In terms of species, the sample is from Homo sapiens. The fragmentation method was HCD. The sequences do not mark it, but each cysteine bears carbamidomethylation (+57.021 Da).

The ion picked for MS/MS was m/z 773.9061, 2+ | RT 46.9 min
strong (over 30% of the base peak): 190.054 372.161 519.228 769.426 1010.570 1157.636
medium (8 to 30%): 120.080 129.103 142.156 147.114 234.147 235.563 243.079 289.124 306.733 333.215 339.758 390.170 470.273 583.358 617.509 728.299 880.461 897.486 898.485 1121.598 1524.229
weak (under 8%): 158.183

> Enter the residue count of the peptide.
13 residues.

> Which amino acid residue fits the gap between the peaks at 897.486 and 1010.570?
Observed 113.084, residue mass 113.084, matched to leucine or isoleucine (L/I).

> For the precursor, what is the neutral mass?
Taking the proton mass 1.00728 off the m/z and then multiplying by 2 gives 1545.798 Da.

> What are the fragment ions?
147.114 -> y1 +K; 234.147 -> y2 +S; 333.215 -> y3 +V; 470.273 -> y4 +H; 583.358 -> y5 +L; 769.426 -> y7 +GE; 897.486 -> y8 +Q; 1010.570 -> y9 +L; 1157.636 -> y10 +F; 190.054 -> b1 +(ac)-M(ox); 289.124 -> b2 +V; 390.170 -> b3 +T; 129.103 -> y1-H2O; 880.461 -> y8-NH3; 372.161 -> b3-H2O; 519.228 -> b4-H2O; 120.080 -> F immonium

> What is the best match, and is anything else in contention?
(ac)-M(ox)VTFLQGELHVSK
Certainty: 99%

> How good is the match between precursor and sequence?
That is an error of +7.5 ppm, since the calculated m/z is 773.9003.

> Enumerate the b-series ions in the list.
b1, b2 and b3.

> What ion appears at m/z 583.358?
Ion: y5. m/z: 583.358. Corresponds to the last 5 residues (LHVSK), charge 1+.

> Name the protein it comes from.
STE20-related kinase adapter protein alpha (STRADA, Q7RTN6), residues 111 to 123.